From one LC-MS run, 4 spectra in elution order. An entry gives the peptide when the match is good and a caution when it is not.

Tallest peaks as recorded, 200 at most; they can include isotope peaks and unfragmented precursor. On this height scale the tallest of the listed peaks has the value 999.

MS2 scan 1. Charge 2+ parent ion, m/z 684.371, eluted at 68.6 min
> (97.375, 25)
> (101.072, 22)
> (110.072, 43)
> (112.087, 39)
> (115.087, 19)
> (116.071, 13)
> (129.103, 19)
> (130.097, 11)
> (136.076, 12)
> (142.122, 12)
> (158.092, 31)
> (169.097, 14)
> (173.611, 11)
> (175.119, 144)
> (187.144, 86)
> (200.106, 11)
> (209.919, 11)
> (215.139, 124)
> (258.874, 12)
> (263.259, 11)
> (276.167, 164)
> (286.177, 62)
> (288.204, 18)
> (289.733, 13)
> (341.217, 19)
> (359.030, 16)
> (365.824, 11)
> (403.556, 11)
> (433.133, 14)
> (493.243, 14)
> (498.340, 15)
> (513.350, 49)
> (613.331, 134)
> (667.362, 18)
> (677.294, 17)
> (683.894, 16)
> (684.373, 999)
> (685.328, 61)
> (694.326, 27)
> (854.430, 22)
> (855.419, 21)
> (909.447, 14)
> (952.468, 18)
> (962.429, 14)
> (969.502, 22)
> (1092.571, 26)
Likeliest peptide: TLALPGGNRPDTR
Confidence: 0.75
Ions assigned: 684.37 is p++; 276.17 is y2; 175.12 is y1; 215.14 is b2; 187.14 is a2; 286.18 is b3; 112.09 is R-NH3 immonium; 158.09 is y1-NH3; 1092.57 is b11; 854.43 is y8-H2O; 952.47 is y9-NH3

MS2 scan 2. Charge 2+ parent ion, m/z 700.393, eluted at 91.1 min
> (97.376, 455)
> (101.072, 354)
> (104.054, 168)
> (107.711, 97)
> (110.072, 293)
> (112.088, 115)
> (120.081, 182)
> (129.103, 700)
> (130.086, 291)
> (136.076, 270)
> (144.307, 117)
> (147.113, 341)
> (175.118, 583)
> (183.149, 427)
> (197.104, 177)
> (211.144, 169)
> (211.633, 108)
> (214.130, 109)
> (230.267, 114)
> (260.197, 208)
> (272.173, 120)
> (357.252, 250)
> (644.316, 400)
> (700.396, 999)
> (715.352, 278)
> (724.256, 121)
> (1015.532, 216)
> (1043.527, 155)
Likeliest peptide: GRPAFDAISQPLK
Confidence: 0.98
Ions assigned: 129.10 is y1-H2O; 644.32 is b6; 101.07 is Q immonium; 147.11 is y1; 130.09 is y1-NH3; 715.35 is b7; 357.25 is y3; 1015.53 is a10; 260.20 is y2; 120.08 is F immonium; 197.10 is b2-NH3; 1043.53 is b10; 112.09 is R-NH3 immonium; 214.13 is b2

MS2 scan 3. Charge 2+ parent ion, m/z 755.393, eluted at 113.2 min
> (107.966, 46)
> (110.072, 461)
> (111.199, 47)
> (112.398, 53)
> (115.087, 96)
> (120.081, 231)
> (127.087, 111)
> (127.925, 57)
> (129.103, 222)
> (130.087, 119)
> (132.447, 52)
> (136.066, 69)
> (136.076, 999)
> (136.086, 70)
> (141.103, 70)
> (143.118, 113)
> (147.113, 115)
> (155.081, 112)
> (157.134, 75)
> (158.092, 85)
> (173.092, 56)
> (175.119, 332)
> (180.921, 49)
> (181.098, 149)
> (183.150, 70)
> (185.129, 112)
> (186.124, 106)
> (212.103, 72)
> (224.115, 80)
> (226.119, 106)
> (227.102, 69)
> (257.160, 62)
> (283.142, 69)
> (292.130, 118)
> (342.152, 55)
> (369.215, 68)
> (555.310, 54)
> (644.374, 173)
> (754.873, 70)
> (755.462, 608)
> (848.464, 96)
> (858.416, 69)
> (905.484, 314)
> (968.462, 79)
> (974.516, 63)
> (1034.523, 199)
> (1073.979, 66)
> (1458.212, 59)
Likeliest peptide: LAYQEGGFPSLATR
Confidence: 0.90
Ions assigned: 136.08 is Y immonium; 175.12 is y1; 905.48 is y9; 120.08 is F immonium; 1034.52 is y10; 644.37 is y6; 292.13 is int YQ; 185.13 is b2; 155.08 is int AT-H2O; 848.46 is y8; 158.09 is y1-NH3; 157.13 is a2; 369.22 is int PSLA; 173.09 is int AT

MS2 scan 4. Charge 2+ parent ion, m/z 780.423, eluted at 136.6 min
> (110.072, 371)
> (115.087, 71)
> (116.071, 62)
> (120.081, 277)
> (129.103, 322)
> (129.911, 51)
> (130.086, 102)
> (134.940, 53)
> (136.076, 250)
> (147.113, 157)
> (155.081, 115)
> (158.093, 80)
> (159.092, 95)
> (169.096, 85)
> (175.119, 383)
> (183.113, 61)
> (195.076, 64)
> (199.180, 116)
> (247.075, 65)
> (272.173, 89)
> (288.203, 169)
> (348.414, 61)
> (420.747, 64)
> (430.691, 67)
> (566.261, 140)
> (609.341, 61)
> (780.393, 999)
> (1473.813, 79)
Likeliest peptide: unassigned

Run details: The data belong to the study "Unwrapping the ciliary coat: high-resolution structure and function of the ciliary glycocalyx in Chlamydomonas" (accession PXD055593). Sample from Chlamydomonas reinhardtii. Sample conditions: strain: M32; genotype: wild type; material: isolated cilia. The protease used was trypsin. The peptide ions were fragmented by HCD; the mass spectrometer was Q Exactive HF.